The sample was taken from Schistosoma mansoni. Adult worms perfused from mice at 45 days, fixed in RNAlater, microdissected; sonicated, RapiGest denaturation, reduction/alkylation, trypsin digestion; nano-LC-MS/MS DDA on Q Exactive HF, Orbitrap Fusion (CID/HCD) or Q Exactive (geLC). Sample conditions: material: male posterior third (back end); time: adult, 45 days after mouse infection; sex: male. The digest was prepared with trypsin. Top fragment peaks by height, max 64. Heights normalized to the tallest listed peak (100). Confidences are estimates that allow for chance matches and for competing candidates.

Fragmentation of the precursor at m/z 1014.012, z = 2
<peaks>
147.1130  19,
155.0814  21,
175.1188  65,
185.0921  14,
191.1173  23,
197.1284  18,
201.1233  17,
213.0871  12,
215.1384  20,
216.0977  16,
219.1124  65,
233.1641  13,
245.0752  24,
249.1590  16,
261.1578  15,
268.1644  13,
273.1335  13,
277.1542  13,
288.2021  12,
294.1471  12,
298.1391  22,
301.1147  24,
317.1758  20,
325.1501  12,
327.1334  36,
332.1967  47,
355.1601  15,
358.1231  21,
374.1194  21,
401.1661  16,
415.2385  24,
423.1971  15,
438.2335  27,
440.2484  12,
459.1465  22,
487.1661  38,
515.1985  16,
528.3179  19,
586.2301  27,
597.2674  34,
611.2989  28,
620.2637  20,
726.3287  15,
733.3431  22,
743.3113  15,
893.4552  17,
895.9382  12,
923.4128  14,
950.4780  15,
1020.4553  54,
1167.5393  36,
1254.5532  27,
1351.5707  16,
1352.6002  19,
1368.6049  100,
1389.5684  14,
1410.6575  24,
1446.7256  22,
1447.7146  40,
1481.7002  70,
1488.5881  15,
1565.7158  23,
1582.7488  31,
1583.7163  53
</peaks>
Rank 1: AFIITINSFGTELSNEDR, probability 99%
Chemical formula: C89H139N23O31
Monoisotopic mass: 2026.0007 Da
Share of listed intensity explained: 40%
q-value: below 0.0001
Taxon: Schistosoma mansoni
Neutral mass: 2026.009 Da
Residues whose order the peaks leave open: A1-F2, G10-E12, S14-D17
Identified fragments: [(175.1188, "y1+"), (191.1173, "a2+"), (219.1124, "b2+"), (332.1967, "b3+"), (528.3179, "b5-H2O+"), (620.2637, "y5+"), (733.3431, "y6+"), (895.9382, "y16-H2O++"), (1020.4553, "y9+"), (1167.5393, "y10+"), (1254.5532, "y11+"), (1351.5707, "y12-NH3+"), (1368.6049, "y12+"), (1481.7002, "y13+"), (1565.7158, "y14-NH3+"), (1582.7488, "y14+")]